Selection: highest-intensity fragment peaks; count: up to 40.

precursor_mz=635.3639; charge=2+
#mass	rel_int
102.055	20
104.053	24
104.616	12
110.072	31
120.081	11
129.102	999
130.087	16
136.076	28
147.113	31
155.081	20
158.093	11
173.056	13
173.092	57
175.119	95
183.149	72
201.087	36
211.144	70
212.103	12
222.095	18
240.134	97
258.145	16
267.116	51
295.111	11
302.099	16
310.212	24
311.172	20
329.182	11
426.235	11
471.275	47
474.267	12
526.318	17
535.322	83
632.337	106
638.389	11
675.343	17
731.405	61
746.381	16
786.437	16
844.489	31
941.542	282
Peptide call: AEKPLVGTGIER, near certain
Modified residues: none
Molecular formula: C55H96N16O18
Theoretical neutral mass: 1268.7089 Da
Backbone bonds with an ion: 7 of 11
Protein's organism: Vibrio anguillarum
Precursor neutral mass: 1268.713 Da
Order not fixed by the main ion series: A1-E2, G7-T8, G9-E11
Assignments: 102.055 -> immonium E | 158.093 -> y1-NH3 | 173.092 -> a2 | 175.119 -> y1 | 201.087 -> b2 | 240.134 -> int(VGT-H2O) | 258.145 -> int(VGT) | 310.212 -> int(PLV) | 311.172 -> b3-H2O | 329.182 -> b3 | 426.235 -> b4 | 471.275 -> y9 2+ | 474.267 -> y4 | 526.318 -> y10-H2O 2+ | 535.322 -> y10 2+ | 632.337 -> y6 | 638.389 -> b6 | 731.405 -> y7 | 844.489 -> y8 | 941.542 -> y9

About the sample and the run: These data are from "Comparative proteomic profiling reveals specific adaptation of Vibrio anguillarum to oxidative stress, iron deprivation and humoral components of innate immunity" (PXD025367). Sample origin: Vibrio anguillarum. The proteins were cleaved with trypsin. Instrument: Q Exactive (fragmentation by HCD).